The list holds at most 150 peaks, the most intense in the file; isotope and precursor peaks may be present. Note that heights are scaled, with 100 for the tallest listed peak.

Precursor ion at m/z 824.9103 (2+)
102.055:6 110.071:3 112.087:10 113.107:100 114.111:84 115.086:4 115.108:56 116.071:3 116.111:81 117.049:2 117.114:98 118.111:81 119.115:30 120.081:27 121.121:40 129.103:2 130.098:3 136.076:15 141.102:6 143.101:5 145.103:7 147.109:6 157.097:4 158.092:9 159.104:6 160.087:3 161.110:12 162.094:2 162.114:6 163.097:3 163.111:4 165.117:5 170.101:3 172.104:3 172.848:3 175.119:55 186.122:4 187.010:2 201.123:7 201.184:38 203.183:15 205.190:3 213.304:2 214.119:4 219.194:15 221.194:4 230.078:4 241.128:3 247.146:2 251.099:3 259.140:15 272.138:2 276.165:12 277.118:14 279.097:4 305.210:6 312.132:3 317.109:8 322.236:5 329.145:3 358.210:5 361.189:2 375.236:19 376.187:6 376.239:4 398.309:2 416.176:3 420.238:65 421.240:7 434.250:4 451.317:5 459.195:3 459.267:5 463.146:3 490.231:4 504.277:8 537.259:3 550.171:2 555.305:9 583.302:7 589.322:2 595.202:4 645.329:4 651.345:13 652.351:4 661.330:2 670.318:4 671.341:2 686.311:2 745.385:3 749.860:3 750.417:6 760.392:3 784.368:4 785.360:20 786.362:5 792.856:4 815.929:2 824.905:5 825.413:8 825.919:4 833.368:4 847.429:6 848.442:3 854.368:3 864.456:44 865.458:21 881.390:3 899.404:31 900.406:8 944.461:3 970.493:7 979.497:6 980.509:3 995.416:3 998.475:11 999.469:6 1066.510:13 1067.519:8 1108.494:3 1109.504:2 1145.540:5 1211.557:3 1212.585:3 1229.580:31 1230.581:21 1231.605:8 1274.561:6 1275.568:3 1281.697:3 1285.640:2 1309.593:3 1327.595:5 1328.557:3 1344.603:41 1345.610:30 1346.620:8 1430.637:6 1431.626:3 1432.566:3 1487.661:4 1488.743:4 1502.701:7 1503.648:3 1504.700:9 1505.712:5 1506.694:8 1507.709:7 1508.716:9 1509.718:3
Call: [iTRAQ8plex]-DYSDNVFEVTR
ID confidence: high
Elemental formula: C65[13C]7H109N18[15N]O25
Explained intensity: 69%
Bond coverage: 9 of 10
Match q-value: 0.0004
Protein: Cation efflux protein cytoplasmic domain-containing protein (PTTT1_LOCUS55249, A0A8J9U0V6)
Taxon: Phaeodactylum tricornutum
Precursor neutral mass: 1647.806 Da
Order taken from the database: S3-D4
Assignments:
- y1, 175.12
- y2, 276.17
- y3, 375.24
- y4, 504.28
- y5, 651.35
- y6, 750.42
- y7, 864.46
- y9, 1066.51
- y10, 1229.58
- b1, 420.24
- b2, 583.30
- b4, 785.36
- b5, 899.40
- b6, 998.48
- b7, 1145.54
- y1-NH3, 158.09
- y2-NH3, 259.14
- y3-NH3, 358.21
- y7-NH3, 847.43
- y10-H2O, 1211.56
- b5-H2O, 881.39
- a2, 555.31
- prec++, 824.91
- internal NV-CO, 186.12
- internal VT, 201.12
- internal NV, 214.12
- internal DN, 230.08
- internal VF, 247.15
- internal FE, 277.12
- internal SDN, 317.11
- internal DNV, 329.15
- internal NVF, 361.19
- internal VFE, 376.19
- internal SDNV, 416.18
- internal NVFE, 490.23
- E immonium, 102.06
- R-NH3 immonium, 112.09
- Y immonium, 136.08
- cleaved tag, 305.21
- tag reporter, 113.11
- tag reporter, 114.11
- tag reporter, 115.11
- tag reporter, 116.11
- tag reporter, 117.11
- tag reporter, 118.11
- tag reporter, 119.12
- tag reporter, 121.12
- y3 13C, 376.24
- b1 13C, 421.24
- y5 13C, 652.35
- b4 13C, 786.36
- prec++ 13C, 825.41
- prec++ 13C2, 825.92
- y7 13C, 865.46
- b5 13C, 900.41
- y9 13C, 1067.52
- y10 13C, 1230.58

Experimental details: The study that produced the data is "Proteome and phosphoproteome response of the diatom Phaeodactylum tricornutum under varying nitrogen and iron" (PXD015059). Material from Phaeodactylum tricornutum was analysed. Recorded for this sample: material: cells. Digestion was done with trypsin. Spectrometer: LTQ Orbitrap Velos.